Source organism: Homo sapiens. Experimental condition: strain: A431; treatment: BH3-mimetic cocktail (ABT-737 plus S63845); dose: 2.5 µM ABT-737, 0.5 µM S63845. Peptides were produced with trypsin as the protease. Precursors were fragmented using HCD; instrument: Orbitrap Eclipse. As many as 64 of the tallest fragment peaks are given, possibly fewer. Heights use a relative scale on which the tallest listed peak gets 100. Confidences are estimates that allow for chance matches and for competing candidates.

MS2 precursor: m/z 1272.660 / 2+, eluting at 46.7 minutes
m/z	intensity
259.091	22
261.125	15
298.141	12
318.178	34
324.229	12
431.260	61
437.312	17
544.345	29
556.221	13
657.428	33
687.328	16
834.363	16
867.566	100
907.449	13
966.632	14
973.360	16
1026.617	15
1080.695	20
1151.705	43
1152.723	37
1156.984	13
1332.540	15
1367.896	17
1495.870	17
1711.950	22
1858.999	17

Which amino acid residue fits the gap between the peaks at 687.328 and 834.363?
The difference is 147.035, which corresponds to methionine (M) with oxidation, residue mass 147.035.

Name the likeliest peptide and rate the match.
1) EELDSLM[+15.9949]TDETIANVPILILGNK [99%]

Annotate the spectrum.
b2 at 259.091; int(LM[+15.9949]) at 261.125; y3 at 318.178; int(PIL) at 324.229; y4 at 431.260; int(PILI) at 437.312; y5 at 544.345; b5-H2O at 556.221; y6 at 657.428; b6 at 687.328; b7 at 834.363; y8 at 867.566; y9 at 966.632; y11 at 1151.705

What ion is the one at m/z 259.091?
The annotation at m/z 259.091 is b2, which stands for the first 2 residues (EE), charge 1+.

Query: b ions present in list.
b2, b6 and b7.